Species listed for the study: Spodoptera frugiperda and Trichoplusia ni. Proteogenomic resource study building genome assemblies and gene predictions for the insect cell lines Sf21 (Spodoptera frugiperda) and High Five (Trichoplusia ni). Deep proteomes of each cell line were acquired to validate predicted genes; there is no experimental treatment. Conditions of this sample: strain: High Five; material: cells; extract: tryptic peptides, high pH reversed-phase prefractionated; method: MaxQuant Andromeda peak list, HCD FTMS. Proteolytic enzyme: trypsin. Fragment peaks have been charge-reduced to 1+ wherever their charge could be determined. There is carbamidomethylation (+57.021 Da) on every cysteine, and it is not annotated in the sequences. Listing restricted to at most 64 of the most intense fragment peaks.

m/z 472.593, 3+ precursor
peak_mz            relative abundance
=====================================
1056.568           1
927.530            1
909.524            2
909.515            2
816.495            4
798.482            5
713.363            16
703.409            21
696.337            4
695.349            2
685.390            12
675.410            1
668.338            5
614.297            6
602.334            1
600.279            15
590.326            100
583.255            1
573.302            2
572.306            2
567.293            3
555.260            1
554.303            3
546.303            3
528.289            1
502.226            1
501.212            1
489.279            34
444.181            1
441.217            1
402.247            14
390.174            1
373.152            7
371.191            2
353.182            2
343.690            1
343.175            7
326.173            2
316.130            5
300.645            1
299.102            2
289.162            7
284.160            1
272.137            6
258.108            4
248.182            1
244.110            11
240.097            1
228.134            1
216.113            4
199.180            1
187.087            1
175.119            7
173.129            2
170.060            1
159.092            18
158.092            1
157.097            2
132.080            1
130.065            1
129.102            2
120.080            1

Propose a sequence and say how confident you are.
VGWEQLLTSINR 0.99

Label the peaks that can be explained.
a2 (129.102), b2 (157.097), y1-NH3 (158.092), immonium W (159.092), y1 (175.119), GW-CO internal (216.113), IN internal (228.134), EQ-H2O internal (240.097), GW internal (244.110), EQ internal (258.108), y2-NH3 (272.137), y2 (289.162), WE internal (316.130), b3 (343.175), EQL-H2O internal (353.182), EQL internal (371.191), GWE internal (373.152), y3 (402.247), y4 (489.279), GWEQ internal (501.212), y5-NH3 (573.302), b5-NH3 (583.255), y5 (590.326), b5 (600.279), b6-H2O (695.349), b6-NH3 (696.337), y6 (703.409), b6 (713.363), y7-H2O (798.482), y7 (816.495), y8-NH3 (927.530), y9-NH3 (1056.568)

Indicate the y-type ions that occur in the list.
y1, y2, y3, y4, y5, y6 and y7.

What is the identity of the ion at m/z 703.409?
Assignment for m/z 703.409: y6, i.e. the last 6 residues (LTSINR), charge 1+.

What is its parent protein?
Alpha-actinin, sarcomeric (LOC118267392, A0A9R0EW27, Spodoptera frugiperda), residues 753 to 764 (shared; other genes: 2).